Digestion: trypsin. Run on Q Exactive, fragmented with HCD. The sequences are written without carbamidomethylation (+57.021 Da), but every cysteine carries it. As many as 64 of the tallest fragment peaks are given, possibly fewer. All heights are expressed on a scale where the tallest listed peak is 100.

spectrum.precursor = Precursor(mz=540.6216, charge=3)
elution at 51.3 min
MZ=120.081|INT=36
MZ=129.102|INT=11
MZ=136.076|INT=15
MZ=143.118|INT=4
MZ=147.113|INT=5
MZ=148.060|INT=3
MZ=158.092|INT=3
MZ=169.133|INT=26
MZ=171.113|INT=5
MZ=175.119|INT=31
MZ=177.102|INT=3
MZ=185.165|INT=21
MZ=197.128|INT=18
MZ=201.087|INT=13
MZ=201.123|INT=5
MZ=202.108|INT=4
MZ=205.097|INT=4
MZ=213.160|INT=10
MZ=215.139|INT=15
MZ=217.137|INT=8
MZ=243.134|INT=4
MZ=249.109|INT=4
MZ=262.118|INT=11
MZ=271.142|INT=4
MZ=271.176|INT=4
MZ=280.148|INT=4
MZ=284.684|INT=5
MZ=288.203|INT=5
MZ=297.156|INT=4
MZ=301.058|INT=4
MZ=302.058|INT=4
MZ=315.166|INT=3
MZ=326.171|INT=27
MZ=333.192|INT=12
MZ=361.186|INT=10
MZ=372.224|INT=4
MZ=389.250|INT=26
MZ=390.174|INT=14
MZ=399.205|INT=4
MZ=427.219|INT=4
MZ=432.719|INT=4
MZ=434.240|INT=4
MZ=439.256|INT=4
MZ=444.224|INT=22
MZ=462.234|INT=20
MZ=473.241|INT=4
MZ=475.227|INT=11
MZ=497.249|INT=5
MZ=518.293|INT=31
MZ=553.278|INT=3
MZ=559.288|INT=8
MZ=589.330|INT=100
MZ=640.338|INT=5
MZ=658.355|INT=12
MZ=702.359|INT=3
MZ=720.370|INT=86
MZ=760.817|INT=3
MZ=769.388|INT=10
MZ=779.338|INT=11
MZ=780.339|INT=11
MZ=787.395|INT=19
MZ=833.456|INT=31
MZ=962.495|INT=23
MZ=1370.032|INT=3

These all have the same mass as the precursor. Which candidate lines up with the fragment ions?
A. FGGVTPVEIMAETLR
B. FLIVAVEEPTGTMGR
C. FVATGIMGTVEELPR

FGGVTPVEIMAETLR, listed as A. The b and y ion matches total 15 for A, 1 for B and 3 for C.

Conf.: high, 99%
Peaks accounted for: Imm-F 120.08; y1-NH3 158.09; internal PV-CO 169.13; y1 175.12; a2 177.10; internal PV 197.13; internal AE 201.09; internal VT 201.12; b2 205.10; internal TL 215.14; internal EI 243.13; b3 262.12; y2-NH3 271.18; y2 288.20; internal GGVT 315.17; internal PVE 326.17; a4 333.19; b4 361.19; y3-NH3 372.22; y3 389.25; internal TPVE 427.22; a5 434.24; internal PVEI 439.26; b5-H2O 444.22; b5 462.23; y8-NH3++ 473.24; y4 518.29; b6 559.29; y5 589.33; b7-H2O 640.34; b7 658.36; y6-H2O 702.36; y6 720.37; b8-H2O 769.39; b8 787.40; y7 833.46; y8 962.50